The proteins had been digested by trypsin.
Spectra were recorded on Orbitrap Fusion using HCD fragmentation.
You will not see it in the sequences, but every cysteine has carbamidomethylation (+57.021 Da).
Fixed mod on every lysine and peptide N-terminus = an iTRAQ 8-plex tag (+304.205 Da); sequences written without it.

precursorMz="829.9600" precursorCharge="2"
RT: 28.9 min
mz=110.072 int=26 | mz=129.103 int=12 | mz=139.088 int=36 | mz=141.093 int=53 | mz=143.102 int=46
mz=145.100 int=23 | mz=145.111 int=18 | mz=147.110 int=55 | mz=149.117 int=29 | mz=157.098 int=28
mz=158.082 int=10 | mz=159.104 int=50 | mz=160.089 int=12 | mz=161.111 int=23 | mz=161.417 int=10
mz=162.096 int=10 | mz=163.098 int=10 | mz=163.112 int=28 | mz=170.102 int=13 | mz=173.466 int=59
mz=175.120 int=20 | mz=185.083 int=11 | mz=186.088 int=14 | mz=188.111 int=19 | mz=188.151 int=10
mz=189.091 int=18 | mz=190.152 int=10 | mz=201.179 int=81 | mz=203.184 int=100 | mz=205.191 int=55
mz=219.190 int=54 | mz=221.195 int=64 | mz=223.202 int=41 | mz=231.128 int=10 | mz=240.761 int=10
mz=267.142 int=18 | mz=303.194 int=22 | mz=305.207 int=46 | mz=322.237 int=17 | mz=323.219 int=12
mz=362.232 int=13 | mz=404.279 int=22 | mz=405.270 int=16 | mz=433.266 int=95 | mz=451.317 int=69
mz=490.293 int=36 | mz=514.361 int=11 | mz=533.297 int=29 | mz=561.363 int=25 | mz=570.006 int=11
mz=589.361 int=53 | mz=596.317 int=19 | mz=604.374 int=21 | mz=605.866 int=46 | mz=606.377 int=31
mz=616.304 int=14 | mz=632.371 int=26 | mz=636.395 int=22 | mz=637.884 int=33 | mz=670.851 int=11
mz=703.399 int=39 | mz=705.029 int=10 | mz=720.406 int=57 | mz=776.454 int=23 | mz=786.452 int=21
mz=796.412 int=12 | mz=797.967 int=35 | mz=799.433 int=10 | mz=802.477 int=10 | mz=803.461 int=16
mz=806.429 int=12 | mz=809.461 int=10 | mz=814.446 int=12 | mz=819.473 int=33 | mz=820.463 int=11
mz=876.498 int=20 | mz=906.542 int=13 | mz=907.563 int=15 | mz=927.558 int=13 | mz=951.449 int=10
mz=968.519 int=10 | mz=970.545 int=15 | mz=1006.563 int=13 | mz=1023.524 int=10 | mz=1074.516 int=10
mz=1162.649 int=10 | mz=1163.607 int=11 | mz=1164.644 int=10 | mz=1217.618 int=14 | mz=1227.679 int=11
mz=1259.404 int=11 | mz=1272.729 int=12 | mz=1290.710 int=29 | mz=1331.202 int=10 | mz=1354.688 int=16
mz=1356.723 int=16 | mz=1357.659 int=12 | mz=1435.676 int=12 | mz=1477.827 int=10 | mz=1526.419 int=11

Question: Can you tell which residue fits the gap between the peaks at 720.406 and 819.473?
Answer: Observed difference: 99.067. Matching residue: valine (V). Residue mass: 99.068.

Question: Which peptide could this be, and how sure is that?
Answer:
  QGVMVGM(ox)GQK 99%

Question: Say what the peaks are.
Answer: 433.266: b1, 451.317: y1, 720.406: b4, 589.361: b3, 490.293: b2, 797.967: prec-CH4SO++, 819.473: b5, 561.363: a3, 776.454: y5-CH4SO, 636.395: y3, 876.498: b6, 405.270: a1, 1006.563: y7-CH4SO, 1023.524: b7, 1162.649: y9-CH4SO

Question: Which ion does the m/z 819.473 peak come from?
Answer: The peak at m/z 819.473 comes from b5, that is, the first 5 residues (QGVMV), charge 1+.

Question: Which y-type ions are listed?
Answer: y1 and y3.

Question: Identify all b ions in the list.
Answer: b1, b2, b3, b4, b5, b6 and b7.